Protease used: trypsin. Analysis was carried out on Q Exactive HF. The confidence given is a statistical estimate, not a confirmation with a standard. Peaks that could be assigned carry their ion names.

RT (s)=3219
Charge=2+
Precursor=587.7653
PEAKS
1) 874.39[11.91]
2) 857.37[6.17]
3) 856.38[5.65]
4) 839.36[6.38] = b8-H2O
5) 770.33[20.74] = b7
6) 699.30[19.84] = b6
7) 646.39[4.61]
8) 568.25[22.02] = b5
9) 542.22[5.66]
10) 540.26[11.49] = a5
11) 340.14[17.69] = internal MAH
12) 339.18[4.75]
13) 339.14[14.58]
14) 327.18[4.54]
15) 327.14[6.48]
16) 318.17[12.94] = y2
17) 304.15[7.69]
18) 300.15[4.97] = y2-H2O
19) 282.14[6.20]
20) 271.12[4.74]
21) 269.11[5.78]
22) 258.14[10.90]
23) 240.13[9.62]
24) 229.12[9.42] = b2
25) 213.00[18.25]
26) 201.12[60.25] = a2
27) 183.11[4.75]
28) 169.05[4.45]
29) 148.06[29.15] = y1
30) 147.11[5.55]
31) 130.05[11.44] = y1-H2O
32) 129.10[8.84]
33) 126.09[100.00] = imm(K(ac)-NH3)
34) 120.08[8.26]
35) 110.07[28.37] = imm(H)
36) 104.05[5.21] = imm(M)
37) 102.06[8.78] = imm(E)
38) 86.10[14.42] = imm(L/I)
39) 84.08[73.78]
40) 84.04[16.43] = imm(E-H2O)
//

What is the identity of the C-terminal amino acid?
E (glutamate).

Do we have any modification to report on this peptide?
Yes, modified as follows: acetylation on K9.

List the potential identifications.
DLMAHMASK[+42.0106]E
Match probability: 0.99